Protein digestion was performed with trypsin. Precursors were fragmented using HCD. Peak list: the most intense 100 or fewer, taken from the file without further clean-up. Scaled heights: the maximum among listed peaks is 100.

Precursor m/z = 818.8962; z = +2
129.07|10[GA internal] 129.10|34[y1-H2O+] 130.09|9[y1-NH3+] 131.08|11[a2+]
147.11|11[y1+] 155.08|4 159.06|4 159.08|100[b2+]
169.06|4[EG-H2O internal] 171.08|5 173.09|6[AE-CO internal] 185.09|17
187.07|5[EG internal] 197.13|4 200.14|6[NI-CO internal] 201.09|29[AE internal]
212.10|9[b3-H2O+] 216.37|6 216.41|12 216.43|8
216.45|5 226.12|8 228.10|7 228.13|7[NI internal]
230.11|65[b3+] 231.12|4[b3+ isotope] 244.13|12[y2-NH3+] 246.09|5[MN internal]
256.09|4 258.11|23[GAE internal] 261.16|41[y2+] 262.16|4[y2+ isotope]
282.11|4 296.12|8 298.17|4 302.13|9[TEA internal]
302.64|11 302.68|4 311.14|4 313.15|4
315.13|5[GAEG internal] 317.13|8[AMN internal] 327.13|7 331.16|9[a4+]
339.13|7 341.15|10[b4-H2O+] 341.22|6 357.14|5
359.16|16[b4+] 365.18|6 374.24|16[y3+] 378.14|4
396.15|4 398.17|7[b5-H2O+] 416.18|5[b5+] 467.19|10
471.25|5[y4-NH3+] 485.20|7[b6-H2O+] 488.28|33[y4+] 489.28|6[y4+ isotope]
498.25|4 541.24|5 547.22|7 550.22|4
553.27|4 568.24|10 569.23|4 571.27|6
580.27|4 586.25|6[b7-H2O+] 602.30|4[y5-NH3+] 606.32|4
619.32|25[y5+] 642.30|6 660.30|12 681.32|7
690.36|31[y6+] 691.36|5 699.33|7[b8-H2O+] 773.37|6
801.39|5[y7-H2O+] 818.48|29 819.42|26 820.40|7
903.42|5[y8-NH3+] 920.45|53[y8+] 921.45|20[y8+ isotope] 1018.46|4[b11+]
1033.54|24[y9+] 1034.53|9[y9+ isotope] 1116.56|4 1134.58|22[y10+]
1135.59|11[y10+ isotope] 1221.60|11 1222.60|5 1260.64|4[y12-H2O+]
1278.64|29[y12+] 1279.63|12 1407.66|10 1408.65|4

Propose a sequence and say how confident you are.
- TGAEGSTLTEAMNINK (0.99)